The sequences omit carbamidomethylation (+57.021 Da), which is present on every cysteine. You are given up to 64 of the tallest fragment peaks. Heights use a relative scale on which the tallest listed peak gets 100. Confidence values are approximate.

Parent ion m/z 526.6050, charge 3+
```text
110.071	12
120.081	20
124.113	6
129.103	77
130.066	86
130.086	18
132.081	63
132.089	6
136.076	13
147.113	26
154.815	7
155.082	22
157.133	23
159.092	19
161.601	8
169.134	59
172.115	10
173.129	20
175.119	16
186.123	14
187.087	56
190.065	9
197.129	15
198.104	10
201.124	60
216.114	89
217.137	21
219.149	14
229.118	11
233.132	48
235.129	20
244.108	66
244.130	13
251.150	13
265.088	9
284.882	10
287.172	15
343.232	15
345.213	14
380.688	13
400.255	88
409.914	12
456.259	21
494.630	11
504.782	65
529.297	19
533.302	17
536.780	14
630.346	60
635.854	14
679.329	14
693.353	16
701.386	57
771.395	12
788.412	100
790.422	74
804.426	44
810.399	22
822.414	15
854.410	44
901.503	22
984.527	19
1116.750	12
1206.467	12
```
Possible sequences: {"(+42.01)-MIMKMISATEGPVK": "very likely, 90%"}
Intensity explained: 27%
Bond coverage: 8 of 13
From protein: MTOR-associated protein MEAK7 (MEAK7, Q6P9B6)
Observed mass: 1576.793 Da
Order not fixed by the main ion series: M1-M5, P12-V13
Marked peaks:
m/z 147.11: y1
m/z 343.23: y3
m/z 400.26: y4
m/z 529.30: y5
m/z 630.35: y6
m/z 701.39: y7
m/z 788.41: y8
m/z 901.50: y9
m/z 129.10: y1-H2O
m/z 130.09: y1-NH3
m/z 771.40: y8-NH3

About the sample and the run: Organism of origin: Homo sapiens. Method used for fragmentation: HCD.